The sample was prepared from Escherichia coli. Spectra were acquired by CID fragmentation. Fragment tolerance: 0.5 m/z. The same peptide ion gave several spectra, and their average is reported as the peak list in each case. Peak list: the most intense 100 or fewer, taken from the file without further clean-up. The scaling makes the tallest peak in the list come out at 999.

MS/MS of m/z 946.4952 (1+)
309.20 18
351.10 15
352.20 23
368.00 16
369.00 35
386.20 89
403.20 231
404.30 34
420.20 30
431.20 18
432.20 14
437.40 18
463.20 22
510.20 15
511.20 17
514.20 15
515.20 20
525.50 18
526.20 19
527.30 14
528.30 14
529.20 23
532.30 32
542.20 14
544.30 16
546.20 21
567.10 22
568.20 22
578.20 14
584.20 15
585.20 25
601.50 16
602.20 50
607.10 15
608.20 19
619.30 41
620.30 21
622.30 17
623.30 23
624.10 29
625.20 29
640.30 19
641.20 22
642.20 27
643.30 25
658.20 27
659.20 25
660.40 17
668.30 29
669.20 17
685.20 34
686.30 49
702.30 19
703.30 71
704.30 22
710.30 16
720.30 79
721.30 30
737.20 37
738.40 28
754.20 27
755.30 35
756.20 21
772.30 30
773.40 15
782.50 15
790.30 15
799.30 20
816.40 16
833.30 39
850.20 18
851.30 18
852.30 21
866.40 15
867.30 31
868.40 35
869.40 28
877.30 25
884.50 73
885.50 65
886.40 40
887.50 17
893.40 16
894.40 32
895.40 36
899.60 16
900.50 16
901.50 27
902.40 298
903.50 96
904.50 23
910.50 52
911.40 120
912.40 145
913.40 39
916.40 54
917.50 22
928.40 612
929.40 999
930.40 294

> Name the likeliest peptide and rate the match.
ILTSENNR, secure, 99%

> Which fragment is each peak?
386.20 (y3-NH3), 403.20 (y3), 404.30 (y3 13C), 928.40 (precursor-H2O), 929.40 (precursor-NH3)